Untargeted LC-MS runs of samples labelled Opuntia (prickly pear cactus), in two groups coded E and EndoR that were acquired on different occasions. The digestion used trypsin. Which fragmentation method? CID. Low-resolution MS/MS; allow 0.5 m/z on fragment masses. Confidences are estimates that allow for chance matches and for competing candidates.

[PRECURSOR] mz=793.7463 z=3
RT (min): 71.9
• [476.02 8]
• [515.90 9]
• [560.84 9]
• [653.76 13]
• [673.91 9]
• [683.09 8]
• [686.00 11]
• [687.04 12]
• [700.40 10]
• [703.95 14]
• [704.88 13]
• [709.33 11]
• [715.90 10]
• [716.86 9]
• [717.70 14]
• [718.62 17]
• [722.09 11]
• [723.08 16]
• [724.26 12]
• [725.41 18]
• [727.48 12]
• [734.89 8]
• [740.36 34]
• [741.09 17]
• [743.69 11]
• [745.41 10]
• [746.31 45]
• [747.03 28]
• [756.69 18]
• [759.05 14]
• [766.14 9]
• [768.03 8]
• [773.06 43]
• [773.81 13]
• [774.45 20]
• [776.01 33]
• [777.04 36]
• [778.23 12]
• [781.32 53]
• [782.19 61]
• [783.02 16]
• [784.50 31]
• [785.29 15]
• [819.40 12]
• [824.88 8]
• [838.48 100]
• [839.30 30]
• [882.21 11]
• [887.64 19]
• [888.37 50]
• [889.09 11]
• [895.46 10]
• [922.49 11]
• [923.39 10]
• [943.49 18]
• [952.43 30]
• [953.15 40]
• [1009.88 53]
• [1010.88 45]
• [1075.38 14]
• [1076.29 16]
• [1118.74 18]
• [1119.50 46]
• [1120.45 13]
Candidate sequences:
* AASMDEVLQQADVVSLHPILDK | high
Formula: C103H171N27O35S
Theoretical neutral mass: 2378.2152 Da
Explained intensity: 29%
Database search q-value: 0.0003
Precursor neutral mass: 2378.217 Da
Order not fixed by the main ion series: S3-M4, Q9-V14, L16-K22
Ion assignments:
- b15++, 773.06
- y14++, 782.19
- y15++, 838.48
- y16++, 888.37
- y8, 922.49
- y17++, 952.43
- y18++, 1009.88
- y20++, 1119.50